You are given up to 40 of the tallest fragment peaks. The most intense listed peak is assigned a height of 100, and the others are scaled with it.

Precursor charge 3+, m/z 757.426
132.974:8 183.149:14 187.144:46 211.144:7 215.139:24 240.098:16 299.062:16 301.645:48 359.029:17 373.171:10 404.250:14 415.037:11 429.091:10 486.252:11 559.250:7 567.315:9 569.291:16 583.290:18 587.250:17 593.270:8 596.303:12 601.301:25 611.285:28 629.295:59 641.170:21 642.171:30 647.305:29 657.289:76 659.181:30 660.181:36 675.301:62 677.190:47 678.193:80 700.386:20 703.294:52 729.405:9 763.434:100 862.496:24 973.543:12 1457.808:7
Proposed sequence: TIIDSAVLPIEQQVPVYGLSK
Posterior probability: 90%
Not ruled out: none close
Chemical formula: C104H172N24O32 | Share of listed intensity explained: 26% | Bonds covered: 7 of 20 | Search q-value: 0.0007 | Stretches of unproven order: T1-I2, I3-V7, P9-Q13, P15-V16, G18-K21
Ion assignments: 187.144 [a2], 215.139 [b2], 373.171 [int DSAV], 404.250 [y4], 567.315 [y5], 596.303 [int PIEQQ], 700.386 [b7], 729.405 [y13^2+], 763.434 [y7], 862.496 [y8], 973.543 [y9-NH3], 1457.808 [y13]

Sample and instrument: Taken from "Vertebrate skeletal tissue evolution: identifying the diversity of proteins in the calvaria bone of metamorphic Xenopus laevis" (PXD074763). The sample was sourced from Xenopus laevis. Sample details: material: calvaria bone (frontoparietal); time: stage NF60 (metamorphic tadpole). The protease used was trypsin. The instrument in this experiment was Q Exactive HF-X. Fragment m/z values are singly charged equivalents where a charge could be assigned, and as recorded otherwise.